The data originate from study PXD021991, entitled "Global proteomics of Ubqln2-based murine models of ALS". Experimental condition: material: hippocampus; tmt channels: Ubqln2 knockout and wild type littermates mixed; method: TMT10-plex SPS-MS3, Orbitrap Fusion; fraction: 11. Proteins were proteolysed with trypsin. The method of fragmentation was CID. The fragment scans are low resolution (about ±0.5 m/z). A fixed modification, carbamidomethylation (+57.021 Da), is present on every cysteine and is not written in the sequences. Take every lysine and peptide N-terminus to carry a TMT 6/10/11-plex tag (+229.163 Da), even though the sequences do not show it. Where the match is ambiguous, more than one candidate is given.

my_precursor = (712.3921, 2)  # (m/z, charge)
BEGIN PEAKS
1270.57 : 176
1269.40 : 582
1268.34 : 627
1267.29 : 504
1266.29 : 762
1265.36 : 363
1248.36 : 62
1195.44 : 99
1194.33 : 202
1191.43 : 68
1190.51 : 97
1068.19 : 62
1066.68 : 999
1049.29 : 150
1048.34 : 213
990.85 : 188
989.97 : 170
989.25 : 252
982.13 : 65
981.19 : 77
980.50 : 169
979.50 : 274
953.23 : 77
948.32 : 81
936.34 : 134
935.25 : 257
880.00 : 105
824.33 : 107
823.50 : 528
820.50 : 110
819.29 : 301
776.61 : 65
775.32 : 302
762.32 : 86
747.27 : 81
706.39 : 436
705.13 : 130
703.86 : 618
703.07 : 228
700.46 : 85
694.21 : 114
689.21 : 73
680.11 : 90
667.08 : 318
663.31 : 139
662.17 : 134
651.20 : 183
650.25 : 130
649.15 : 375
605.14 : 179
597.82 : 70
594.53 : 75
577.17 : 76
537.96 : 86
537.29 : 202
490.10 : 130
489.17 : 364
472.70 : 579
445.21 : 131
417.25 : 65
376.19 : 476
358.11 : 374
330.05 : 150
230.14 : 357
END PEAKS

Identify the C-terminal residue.
K, lysine.

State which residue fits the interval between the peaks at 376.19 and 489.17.
The gap equals 112.98 and corresponds to leucine or isoleucine (L/I), which has a residue mass of 113.08.

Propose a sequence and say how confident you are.
* QSCGLCLK: firm

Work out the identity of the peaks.
a(1) = 330.05 | b(1) = 358.11 | y(1) = 376.19 | a(2) = 417.25 | b(2) = 445.21 | y(2) = 489.17 | y(2) 13C = 490.10 | a(3) = 577.17 | b(3) = 605.14 | y(3) = 649.15 | y(3) 13C = 650.25 | b(4) = 662.17 | prec-H2O²⁺ = 703.07 | a(5) = 747.27 | y(4) = 762.32 | b(5) = 775.32 | y(5) = 819.29 | b(6) = 935.25 | b(6) 13C = 936.34 | y(6) = 979.50 | y(6) 13C = 980.50 | b(7) = 1048.34 | b(7) 13C = 1049.29 | y(7) = 1066.68

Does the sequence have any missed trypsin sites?
Missed sites: 0.

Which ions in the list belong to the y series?
y1, y2, y3, y4, y5, y6 and y7.